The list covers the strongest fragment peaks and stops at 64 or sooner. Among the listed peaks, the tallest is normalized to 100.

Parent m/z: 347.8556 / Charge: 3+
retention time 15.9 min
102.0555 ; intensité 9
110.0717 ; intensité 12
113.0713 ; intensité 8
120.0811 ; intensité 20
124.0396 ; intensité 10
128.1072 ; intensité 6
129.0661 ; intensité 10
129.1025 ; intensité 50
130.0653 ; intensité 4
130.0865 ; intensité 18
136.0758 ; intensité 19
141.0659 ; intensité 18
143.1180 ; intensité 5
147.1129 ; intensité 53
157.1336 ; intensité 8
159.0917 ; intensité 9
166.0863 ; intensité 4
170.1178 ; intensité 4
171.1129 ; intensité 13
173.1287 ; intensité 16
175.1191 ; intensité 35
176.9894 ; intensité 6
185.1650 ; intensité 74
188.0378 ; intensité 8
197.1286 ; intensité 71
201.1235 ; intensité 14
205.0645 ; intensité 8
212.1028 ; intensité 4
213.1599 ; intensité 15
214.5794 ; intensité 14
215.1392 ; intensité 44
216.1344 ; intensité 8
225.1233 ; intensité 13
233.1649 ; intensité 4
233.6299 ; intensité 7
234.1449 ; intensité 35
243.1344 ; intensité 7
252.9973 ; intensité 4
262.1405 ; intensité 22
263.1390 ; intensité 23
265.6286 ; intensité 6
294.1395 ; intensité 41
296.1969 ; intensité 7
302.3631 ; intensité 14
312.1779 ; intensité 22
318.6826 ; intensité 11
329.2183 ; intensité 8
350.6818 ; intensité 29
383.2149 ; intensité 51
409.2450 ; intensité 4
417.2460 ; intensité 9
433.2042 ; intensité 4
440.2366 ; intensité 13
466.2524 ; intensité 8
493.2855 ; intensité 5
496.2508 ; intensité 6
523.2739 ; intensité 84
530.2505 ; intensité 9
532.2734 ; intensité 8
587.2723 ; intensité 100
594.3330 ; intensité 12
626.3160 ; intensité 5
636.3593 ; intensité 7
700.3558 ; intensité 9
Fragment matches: 102.0555: a1, 110.0717: imm. H, 175.1191: y1, 215.1392: a2, 225.1233: b2-H2O, 233.6299: y4-CH4SO²⁺, 243.1344: b2, 262.1405: y5-CH4SO²⁺, 265.6286: y4²⁺, 294.1395: y5²⁺, 312.1779: y2, 318.6826: y6-CH4SO²⁺, 350.6818: y6²⁺, 383.2149: y3, 466.2524: y4-CH4SO, 523.2739: y5-CH4SO, 530.2505: y4, 587.2723: y5, 636.3593: y6-CH4SO, 700.3558: y6
Best match: ELVIGM(+15.99)AHR
Confidence in the match: 99%
Mods: oxidation on M6
Chemical formula: C44H76N14O13S
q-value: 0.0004
Precursor neutral mass: 1040.545 Da
Residues the ladder does not order: E1-L2

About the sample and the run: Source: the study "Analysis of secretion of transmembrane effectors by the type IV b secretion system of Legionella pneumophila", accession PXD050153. The specimen is from Legionella pneumophila. Digest: trypsin. Fragmentation: HCD; instrument: Q Exactive.